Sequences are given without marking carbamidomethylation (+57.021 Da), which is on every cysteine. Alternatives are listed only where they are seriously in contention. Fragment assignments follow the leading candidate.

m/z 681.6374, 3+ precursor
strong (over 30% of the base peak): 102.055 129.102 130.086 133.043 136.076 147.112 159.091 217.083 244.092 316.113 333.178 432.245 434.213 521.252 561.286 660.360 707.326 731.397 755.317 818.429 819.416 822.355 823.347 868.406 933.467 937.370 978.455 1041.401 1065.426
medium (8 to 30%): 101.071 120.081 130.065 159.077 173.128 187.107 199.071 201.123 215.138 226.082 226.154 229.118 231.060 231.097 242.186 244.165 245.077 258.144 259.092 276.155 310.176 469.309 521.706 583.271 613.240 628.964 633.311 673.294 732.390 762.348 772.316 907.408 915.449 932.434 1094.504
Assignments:
- y1, 147.112
- y2, 276.155
- y3, 333.178
- y4, 432.245
- y5, 561.286
- y6, 660.360
- y7, 731.397
- y8, 818.429
- y9, 978.455
- b3, 434.213
- b4, 521.252
- b5, 707.326
- b6, 822.355
- b7, 937.370
- b8, 1065.426
- b9^2+, 613.240
- y1-18, 129.102
- y1-17, 130.086
- y2-18, 258.144
- SA internal, 159.077
- VE-28 internal, 201.123
- VE internal, 229.118
- DD internal, 231.060
- DQ internal, 244.092
- imm. Q, 101.071
- imm. E, 102.055
- imm. C(cam), 133.043
- imm. Y, 136.076
- imm. W, 159.091
Putative IDs: {"RNYSWDDQCSAVEVGEK": 0.99}
Mods: only the fixed ones
Elemental formula: C85H127N25O32S
Intensity explained: 60%
Cleavages seen: 14 of 16
From protein: Zinc finger FYVE domain-containing protein 9 (ZFYVE9, O95405)

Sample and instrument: Taxonomy: Homo sapiens. Experimental condition: material: colorectal tissue, microdissected cells (FFPE); clinical group: adenoma. Enzyme: trypsin. Peptides were fragmented with HCD.